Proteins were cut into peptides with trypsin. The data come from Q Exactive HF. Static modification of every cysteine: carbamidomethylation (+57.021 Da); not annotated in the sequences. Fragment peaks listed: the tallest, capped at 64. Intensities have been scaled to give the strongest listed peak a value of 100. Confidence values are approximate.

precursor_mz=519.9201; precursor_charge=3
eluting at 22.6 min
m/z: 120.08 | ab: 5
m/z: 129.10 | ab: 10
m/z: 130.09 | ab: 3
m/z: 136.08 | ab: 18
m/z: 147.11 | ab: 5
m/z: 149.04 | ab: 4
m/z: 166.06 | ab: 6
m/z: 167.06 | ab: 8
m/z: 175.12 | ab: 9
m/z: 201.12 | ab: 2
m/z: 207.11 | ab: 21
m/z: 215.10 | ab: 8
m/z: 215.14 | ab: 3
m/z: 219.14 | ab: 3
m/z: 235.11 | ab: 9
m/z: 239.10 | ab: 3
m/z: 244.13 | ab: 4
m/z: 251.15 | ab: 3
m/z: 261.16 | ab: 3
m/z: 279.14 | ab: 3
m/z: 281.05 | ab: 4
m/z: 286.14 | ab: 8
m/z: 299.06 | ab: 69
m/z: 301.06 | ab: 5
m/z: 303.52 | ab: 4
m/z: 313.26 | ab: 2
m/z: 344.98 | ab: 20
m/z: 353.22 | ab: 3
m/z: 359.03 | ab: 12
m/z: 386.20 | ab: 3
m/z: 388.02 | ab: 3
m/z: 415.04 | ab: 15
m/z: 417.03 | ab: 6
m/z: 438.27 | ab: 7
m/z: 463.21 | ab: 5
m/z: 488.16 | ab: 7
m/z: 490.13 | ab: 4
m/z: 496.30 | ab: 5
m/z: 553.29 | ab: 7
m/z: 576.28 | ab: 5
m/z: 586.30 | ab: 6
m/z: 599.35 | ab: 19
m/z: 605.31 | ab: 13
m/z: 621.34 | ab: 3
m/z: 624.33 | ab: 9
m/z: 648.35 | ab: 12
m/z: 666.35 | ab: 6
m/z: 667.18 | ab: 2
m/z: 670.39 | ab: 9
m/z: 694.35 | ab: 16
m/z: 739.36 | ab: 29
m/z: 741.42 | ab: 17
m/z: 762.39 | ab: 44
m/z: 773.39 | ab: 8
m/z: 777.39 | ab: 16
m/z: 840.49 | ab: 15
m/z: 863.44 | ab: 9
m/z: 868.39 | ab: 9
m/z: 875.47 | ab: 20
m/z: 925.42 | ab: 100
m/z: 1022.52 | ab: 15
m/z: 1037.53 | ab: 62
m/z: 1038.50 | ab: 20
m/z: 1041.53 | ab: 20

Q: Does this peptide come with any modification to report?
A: No, nothing to report.

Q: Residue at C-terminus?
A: That is lysine (K).

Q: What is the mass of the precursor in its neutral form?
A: In daltons, 1556.738, from (m/z − 1.00728) × 3.

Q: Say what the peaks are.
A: 129.10 [y1-H2O], 130.09 [y1-NH3], 136.08 [immonium Y], 147.11 [y1], 207.11 [a2], 235.11 [b2], 286.14 [internal VDA], 438.27 [y3], 463.21 [y8 2+], 553.29 [y4], 624.33 [y5], 739.36 [y6], 868.39 [y7], 925.42 [y8], 1038.50 [y9]

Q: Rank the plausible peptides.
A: {"AYVDALGEDADKYK": "very high, 99%"}